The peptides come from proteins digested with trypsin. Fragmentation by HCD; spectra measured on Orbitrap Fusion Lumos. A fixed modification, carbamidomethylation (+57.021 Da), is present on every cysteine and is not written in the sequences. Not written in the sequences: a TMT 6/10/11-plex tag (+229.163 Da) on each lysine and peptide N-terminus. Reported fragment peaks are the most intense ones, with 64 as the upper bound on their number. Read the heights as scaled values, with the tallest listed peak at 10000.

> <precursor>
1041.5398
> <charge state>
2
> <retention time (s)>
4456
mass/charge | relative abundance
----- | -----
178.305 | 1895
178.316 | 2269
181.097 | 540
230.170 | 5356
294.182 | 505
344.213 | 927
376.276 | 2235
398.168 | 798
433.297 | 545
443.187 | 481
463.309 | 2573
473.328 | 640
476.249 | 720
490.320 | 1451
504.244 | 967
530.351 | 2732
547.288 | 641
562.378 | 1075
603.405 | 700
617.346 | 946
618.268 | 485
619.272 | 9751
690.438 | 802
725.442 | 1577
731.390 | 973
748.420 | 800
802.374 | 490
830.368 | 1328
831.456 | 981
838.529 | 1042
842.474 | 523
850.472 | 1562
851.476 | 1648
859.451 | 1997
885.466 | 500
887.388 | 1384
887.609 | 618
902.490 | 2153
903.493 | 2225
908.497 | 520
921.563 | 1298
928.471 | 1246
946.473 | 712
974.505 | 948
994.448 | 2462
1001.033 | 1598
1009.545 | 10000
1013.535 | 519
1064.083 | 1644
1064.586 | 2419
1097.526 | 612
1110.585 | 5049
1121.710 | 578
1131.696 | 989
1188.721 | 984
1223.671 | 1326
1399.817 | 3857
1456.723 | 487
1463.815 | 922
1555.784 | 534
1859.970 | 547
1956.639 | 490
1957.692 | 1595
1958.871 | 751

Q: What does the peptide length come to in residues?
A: 14 residues.

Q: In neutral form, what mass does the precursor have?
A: It comes to 2081.065 Da, via (m/z − 1.00728) × 2.

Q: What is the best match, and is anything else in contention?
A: NCDPNGPLM(ox)LYVSK
P(correct): 0.99

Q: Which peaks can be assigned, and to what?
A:
230.170	tag ion
344.213	b1
376.276	y1
463.309	y2
476.249	a2
504.244	b2
562.378	y3
619.272	b3
725.442	y4
802.374	a5
830.368	b5
838.529	y5
887.388	b6
921.563	y6-CH4SO
1009.545	p-CH4SO++
1097.526	b8
1131.696	y8-CH4SO
1188.721	y9-CH4SO
1399.817	y11-CH4SO
1463.815	y11
1555.784	b12-CH4SO

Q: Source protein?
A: Elongation factor 2 (LOS1, Q9ASR1), residues 369 to 382.